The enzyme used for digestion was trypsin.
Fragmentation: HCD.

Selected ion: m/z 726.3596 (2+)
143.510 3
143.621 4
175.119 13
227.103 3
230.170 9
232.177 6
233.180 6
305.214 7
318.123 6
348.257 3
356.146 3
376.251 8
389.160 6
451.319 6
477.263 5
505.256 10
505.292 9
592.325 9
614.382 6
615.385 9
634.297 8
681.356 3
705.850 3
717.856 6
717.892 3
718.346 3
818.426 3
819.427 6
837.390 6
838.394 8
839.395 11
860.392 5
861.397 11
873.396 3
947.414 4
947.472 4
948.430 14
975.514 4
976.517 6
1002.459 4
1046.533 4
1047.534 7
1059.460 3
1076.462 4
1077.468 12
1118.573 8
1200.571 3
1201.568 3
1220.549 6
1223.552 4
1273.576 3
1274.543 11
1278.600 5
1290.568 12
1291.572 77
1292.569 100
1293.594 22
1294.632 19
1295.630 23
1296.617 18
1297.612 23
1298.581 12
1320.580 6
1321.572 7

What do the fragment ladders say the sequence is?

For the precursor at m/z 726.3596 in charge state 2+, the neutral mass is 1450.705 Da.

y ions: C-terminus first, starting mass water plus a proton (19.018):
y1 175.119: +156.101 = R
y 505.256: +330.137 = residues left unassigned
y 634.297: +129.041 = E
y 860.392: +226.095 = a gap (could be E + P, in either order)
y 947.414: +87.022 = S
y 1076.462: +129.048 = E
How far from the last y ion to MH+? 375.25 = A with the terminal +304.21

Series: b; read from: N-terminus; start: a proton (1.007):
b1 376.251: +375.244 = A with the terminal +304.21
b2 505.292: +129.041 = E
b3 592.325: +87.033 = S
b5 818.426: +226.101 = a gap (could be E + P, in either order)
b6 947.472: +129.046 = E
b7 1046.533: +99.061 = V
Subtract the last b ion from the whole peptide (MH+, less water): 387.17 = residues left unassigned

Across the two ladders, b 1046.533 to the complement of y 175.119: 231.07 = a gap (could be A + C(+57.02), in either order)

Together the steps give (tmtpro)-AES[gap 226.101]EV[gap 231.07]R, with each open stretch written as its mass.

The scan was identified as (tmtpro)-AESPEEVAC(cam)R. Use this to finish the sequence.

226.101 Da is PE, whose residues add up to 226.095.
231.07 Da is AC(cam), whose residues add up to 231.068.
Whole peptide: calculated 1450.705 Da, measured 1450.705.

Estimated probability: 99%
Assignments:
175.119  y1
305.214  intact tag
318.123  y2-NH3
348.257  a1
376.251  b1
389.160  y3-NH3
505.256  y4
505.292  b2
592.325  b3
634.297  y5
717.856  precursor-NH3²⁺
818.426  b5
860.392  y7
947.414  y8
947.472  b6
1046.533  b7
1076.462  y9